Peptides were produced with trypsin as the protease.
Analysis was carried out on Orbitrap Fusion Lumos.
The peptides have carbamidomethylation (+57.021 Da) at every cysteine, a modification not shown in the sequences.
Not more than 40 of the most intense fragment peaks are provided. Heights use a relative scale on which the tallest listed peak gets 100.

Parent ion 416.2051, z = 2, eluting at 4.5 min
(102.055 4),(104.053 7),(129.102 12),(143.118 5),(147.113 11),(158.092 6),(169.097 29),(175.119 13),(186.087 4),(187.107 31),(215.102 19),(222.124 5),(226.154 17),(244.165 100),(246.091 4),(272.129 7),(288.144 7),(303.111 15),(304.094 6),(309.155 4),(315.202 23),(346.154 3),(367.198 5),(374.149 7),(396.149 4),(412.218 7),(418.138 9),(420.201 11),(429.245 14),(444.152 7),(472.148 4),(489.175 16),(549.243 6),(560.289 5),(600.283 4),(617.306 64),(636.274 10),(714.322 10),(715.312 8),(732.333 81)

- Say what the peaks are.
  y2: 244.165
y7: 732.333
y6: 617.306
a2: 187.107
int. AP: 169.097
y3: 315.202
b2: 215.102
y2-H2O: 226.154
int. GMN: 303.111
y4: 429.245
y1-H2O: 129.102
y1: 147.113
y7-H2O: 714.322
int. DGMN: 418.138
y7-NH3: 715.312
M immonium: 104.053
int. GMNA: 374.149
y4-NH3: 412.218
int. DGM: 304.094
int. NA-CO: 158.092
y5: 560.289
y6++: 309.155
int. NA: 186.087
y6-NH3: 600.283
int. MN: 246.091

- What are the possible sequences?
  VDGMNAPK, secure